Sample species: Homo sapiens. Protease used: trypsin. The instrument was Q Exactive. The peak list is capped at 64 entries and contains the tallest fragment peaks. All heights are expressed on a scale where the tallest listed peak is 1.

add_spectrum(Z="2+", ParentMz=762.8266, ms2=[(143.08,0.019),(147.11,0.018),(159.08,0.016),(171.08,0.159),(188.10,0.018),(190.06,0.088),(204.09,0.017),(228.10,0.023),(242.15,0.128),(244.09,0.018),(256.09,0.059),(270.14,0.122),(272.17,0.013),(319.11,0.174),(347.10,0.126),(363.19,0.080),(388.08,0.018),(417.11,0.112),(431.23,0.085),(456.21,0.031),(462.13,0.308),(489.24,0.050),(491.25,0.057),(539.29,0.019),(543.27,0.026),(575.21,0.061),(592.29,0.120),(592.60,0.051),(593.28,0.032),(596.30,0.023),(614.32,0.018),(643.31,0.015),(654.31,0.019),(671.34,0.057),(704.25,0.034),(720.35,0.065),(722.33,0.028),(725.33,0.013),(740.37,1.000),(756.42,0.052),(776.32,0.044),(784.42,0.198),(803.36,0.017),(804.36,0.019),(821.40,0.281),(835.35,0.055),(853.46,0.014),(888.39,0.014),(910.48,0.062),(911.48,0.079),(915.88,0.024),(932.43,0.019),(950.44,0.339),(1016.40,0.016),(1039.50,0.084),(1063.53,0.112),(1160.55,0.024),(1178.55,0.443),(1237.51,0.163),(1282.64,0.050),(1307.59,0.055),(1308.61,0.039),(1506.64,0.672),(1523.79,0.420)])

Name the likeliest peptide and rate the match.
[Carbamidomethyl]-C[Carbamidomethyl]EDLETQTQSEK
Estimated probability: 0.90

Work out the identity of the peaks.
y1 = 147.11, a1 = 190.06, a2 = 319.11, b2 = 347.10, y3 = 363.19, b3 = 462.13, y4 = 491.25, b4 = 575.21, y5 = 592.29, b5 = 704.25, y6 = 720.35, y7-NH3 = 804.36, y7 = 821.40, y8-H2O = 932.43, y8 = 950.44, b8-H2O = 1016.40, y9 = 1063.53, y10-H2O = 1160.55, y10 = 1178.55, y11 = 1307.59

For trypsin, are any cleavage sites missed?
Zero.

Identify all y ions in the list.
y1, y3, y4, y5, y6, y7, y8, y9, y10 and y11.

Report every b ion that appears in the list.
b2, b3, b4 and b5.